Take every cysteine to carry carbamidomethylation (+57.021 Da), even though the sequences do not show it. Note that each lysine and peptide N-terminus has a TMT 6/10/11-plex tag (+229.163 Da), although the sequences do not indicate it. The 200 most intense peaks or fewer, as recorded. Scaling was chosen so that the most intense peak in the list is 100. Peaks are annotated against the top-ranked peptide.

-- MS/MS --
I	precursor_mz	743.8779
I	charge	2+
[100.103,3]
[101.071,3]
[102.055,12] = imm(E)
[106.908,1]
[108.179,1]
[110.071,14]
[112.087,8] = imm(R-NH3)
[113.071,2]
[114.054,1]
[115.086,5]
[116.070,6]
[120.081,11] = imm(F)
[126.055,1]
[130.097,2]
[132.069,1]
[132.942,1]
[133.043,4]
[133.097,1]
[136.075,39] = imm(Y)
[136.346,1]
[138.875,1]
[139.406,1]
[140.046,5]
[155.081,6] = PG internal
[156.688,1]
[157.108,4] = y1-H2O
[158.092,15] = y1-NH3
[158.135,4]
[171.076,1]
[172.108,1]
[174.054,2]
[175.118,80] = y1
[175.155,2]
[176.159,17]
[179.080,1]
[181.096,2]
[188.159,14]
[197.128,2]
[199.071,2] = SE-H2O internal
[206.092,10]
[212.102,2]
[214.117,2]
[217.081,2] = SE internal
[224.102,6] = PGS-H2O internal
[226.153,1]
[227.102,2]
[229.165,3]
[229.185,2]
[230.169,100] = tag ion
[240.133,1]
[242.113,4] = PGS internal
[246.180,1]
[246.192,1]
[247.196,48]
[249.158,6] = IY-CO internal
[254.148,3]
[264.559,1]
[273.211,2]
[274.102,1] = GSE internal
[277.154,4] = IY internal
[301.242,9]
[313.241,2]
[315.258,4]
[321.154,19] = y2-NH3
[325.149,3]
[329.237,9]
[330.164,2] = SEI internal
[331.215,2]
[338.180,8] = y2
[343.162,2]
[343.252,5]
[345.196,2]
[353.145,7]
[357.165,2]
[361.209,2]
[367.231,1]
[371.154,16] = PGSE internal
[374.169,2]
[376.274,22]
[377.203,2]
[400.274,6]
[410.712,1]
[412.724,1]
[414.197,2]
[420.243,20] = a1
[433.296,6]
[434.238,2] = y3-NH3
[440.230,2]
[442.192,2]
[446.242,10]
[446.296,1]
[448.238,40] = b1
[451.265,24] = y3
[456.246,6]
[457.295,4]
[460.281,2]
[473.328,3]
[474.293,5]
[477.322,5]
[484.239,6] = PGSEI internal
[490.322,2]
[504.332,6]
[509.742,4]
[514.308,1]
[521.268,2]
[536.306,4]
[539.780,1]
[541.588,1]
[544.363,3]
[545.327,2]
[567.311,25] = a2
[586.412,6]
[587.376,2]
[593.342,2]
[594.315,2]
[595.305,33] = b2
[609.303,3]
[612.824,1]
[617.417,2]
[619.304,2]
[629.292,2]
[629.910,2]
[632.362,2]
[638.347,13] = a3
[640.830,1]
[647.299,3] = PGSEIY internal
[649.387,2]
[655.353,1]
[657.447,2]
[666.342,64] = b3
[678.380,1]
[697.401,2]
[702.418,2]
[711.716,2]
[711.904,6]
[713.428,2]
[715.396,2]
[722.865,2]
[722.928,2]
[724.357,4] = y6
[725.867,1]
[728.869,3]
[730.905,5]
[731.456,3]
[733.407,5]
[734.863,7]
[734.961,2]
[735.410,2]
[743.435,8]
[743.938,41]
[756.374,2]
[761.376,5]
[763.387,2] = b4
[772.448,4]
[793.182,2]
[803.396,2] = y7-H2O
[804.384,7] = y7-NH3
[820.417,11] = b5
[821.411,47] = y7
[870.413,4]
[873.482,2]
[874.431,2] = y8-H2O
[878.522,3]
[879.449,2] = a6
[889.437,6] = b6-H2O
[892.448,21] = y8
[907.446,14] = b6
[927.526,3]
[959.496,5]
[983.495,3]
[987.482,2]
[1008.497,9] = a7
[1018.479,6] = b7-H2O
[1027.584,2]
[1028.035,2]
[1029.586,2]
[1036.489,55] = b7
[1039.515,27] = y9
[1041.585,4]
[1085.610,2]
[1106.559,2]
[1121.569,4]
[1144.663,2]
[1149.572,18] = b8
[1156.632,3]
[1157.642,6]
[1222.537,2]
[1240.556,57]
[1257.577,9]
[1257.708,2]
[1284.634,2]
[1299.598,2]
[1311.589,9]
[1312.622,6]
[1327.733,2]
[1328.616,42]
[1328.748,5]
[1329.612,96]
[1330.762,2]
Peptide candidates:
1) W[Dioxidation]FAPGSEIYR (90%)
Modifications: dioxidation on W1; Calculated monoisotopic mass: 1485.7455 Da; Intensity explained: 51%; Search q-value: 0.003; Organism: Nematostella vectensis; Precursor neutral mass: 1485.741 Da

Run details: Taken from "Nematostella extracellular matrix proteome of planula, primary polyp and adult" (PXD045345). The analysed material came from Nematostella vectensis. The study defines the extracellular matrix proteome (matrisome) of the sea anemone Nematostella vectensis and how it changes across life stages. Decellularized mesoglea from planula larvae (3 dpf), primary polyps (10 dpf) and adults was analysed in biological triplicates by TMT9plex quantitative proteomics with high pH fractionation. enzyme=trypsin. Instrument used: Q Exactive.